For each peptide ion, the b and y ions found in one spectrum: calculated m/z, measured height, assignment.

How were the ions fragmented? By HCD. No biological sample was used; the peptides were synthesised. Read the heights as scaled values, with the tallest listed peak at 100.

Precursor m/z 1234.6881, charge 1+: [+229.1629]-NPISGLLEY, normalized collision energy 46
m/z: 344.213 Int.: 100 = b1
m/z: 441.266 Int.: 33 = b2
m/z: 554.350 Int.: 11 = b3
m/z: 641.382 Int.: 10 = b4
m/z: 698.403 Int.: 6 = b5

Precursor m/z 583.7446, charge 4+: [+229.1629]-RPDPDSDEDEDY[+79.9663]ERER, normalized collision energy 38
m/z: 299.679 Int.: 100 = b3^2+
m/z: 867.810 Int.: 16 = y13^2+
m/z: 416.671 Int.: 8 = y5^2+
m/z: 761.770 Int.: 8 = y11^2+
m/z: 628.783 Int.: 7 = b9^2+
m/z: 405.719 Int.: 5 = b5^2+
m/z: 506.749 Int.: 5 = b7^2+
m/z: 538.706 Int.: 5 = y7^2+
m/z: 175.119 Int.: 4 = y1
m/z: 750.818 Int.: 4 = b11^2+
m/z: 596.219 Int.: 3 = y8^2+
m/z: 598.351 Int.: 3 = b3
m/z: 660.741 Int.: 3 = y9^2+
m/z: 230.635 Int.: 2 = y3^2+
m/z: 474.185 Int.: 2 = y6^2+
m/z: 571.270 Int.: 2 = b8^2+
m/z: 832.335 Int.: 2 = y5
m/z: 193.639 Int.: 1 = b1^2+
m/z: 304.162 Int.: 1 = y2
m/z: 460.263 Int.: 1 = y3
m/z: 693.305 Int.: 1 = b10^2+
m/z: 718.254 Int.: 1 = y10^2+
m/z: 1076.404 Int.: 1 = y7

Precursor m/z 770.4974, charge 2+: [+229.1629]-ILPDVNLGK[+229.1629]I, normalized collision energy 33
m/z: 456.338 Int.: 100 = b2
m/z: 343.254 Int.: 81 = b1
m/z: 1084.656 Int.: 53 = y8
m/z: 668.418 Int.: 26 = b4
m/z: 704.950 Int.: 21 = b9^2+
m/z: 872.577 Int.: 21 = y6
m/z: 546.381 Int.: 19 = y3
m/z: 1197.740 Int.: 19 = y9
m/z: 773.508 Int.: 12 = y5
m/z: 489.360 Int.: 7 = y2
m/z: 599.374 Int.: 7 = y9^2+
m/z: 659.465 Int.: 7 = y4
m/z: 542.832 Int.: 5 = y8^2+
m/z: 767.486 Int.: 5 = b5
m/z: 881.529 Int.: 5 = b6
m/z: 987.604 Int.: 2 = y7
m/z: 994.613 Int.: 2 = b7

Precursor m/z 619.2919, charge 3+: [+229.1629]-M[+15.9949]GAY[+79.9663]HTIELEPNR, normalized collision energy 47
m/z: 386.215 Int.: 100 = y3
m/z: 175.119 Int.: 66 = y1
m/z: 628.341 Int.: 26 = y5
m/z: 757.384 Int.: 26 = y6
m/z: 505.264 Int.: 21 = b3
m/z: 870.468 Int.: 16 = y7
m/z: 443.180 Int.: 11 = b5^2+
m/z: 515.257 Int.: 11 = y4
m/z: 748.294 Int.: 11 = b4
m/z: 971.516 Int.: 11 = y8
m/z: 434.227 Int.: 7 = b2
m/z: 289.162 Int.: 6 = y2
m/z: 493.704 Int.: 6 = b6^2+
m/z: 377.206 Int.: 4 = b1
m/z: 379.196 Int.: 1 = y6^2+
m/z: 1108.575 Int.: 1 = y9

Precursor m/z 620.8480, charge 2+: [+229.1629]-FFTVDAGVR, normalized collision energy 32
m/z: 402.246 Int.: 100 = y4
m/z: 839.450 Int.: 74 = b5
m/z: 967.509 Int.: 20 = b7
m/z: 175.119 Int.: 18 = y1
m/z: 864.457 Int.: 16 = y8
m/z: 377.239 Int.: 13 = b1
m/z: 625.355 Int.: 8 = b3
m/z: 1066.577 Int.: 7 = b8
m/z: 524.307 Int.: 6 = b2
m/z: 717.389 Int.: 6 = y7
m/z: 724.423 Int.: 6 = b4
m/z: 910.487 Int.: 6 = b6
m/z: 517.273 Int.: 3 = y5
m/z: 331.209 Int.: 2 = y3
m/z: 616.341 Int.: 2 = y6

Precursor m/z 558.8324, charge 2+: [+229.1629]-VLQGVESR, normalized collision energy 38
m/z: 262.151 Int.: 100 = y2
m/z: 329.239 Int.: 46 = b1
m/z: 855.514 Int.: 42 = b6
m/z: 175.119 Int.: 41 = y1
m/z: 627.403 Int.: 38 = b4
m/z: 788.426 Int.: 36 = y7
m/z: 726.471 Int.: 28 = b5
m/z: 442.323 Int.: 21 = b2
m/z: 570.381 Int.: 19 = b3
m/z: 547.283 Int.: 12 = y5
m/z: 675.342 Int.: 12 = y6
m/z: 942.546 Int.: 10 = b7
m/z: 391.194 Int.: 4 = y3
m/z: 490.262 Int.: 2 = y4

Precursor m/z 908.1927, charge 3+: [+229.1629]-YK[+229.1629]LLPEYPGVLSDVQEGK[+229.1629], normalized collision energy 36
m/z: 601.881 Int.: 100 = b6^2+
m/z: 488.833 Int.: 86 = b4^2+
m/z: 376.276 Int.: 76 = y1
m/z: 760.450 Int.: 76 = b9^2+
m/z: 433.297 Int.: 72 = y2
m/z: 683.413 Int.: 66 = b7^2+
m/z: 991.526 Int.: 66 = y7
m/z: 976.660 Int.: 59 = b4
m/z: 690.398 Int.: 55 = y4
m/z: 562.340 Int.: 45 = y3
m/z: 432.291 Int.: 41 = b3^2+
m/z: 789.467 Int.: 38 = y5
m/z: 1104.610 Int.: 38 = y8
m/z: 1357.752 Int.: 38 = y11
m/z: 809.984 Int.: 34 = b10^2+
m/z: 863.576 Int.: 28 = b3
m/z: 904.494 Int.: 28 = y6
m/z: 967.556 Int.: 24 = b13^2+
m/z: 1202.755 Int.: 21 = b6
m/z: 1365.818 Int.: 21 = b7
m/z: 750.491 Int.: 17 = b2
m/z: 679.380 Int.: 14 = y11^2+
m/z: 1260.700 Int.: 14 = y10
m/z: 375.749 Int.: 10 = b2^2+
m/z: 393.234 Int.: 7 = b1
m/z: 537.360 Int.: 7 = b5^2+
m/z: 731.939 Int.: 7 = b8^2+
m/z: 910.042 Int.: 7 = b12^2+
m/z: 1520.816 Int.: 7 = y12
m/z: 1746.911 Int.: 7 = y14